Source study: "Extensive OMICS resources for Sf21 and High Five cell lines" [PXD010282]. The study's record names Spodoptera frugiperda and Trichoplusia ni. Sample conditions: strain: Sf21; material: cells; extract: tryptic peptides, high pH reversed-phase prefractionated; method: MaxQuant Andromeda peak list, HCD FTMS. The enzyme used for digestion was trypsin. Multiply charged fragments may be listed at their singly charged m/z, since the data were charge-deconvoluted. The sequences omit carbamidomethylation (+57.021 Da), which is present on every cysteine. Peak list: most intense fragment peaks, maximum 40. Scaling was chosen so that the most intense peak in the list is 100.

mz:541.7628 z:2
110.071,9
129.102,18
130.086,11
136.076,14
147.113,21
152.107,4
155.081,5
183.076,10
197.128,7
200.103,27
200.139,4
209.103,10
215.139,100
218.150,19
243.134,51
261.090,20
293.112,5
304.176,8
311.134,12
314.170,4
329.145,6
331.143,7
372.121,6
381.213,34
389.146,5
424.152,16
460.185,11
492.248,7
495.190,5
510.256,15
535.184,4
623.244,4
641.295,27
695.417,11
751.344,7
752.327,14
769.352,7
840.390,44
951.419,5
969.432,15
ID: LEAQMEYAK - 0.99
Mods: none | Molecular formula: C47H75N11O16S | Calculated monoisotopic mass: 1081.5114 Da | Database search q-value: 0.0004 | Order taken from the database: none
Peak labels:
* 147.113 = y1 +K
* 218.150 = y2 +A
* 381.213 = y3 +Y
* 510.256 = y4 +E
* 641.295 = y5 +M
* 769.352 = y6 +Q
* 840.390 = y7 +A
* 969.432 = y8 +E
* 243.134 = b2 +LE
* 314.170 = b3 +A
* 129.102 = y1-18
* 130.086 = y1-17
* 200.139 = y2-18
* 492.248 = y4-18
* 751.344 = y6-18
* 752.327 = y6-17
* 951.419 = y8-18
* 215.139 = a2
* 200.103 = AQ internal
* 261.090 = ME internal
* 293.112 = EY internal
* 311.134 = EAQ-18 internal
* 329.145 = EAQ internal
* 331.143 = AQM internal
* 389.146 = QME internal
* 424.152 = MEY internal
* 460.185 = EAQM internal
* 495.190 = MEYA internal
* 136.076 = imm. Y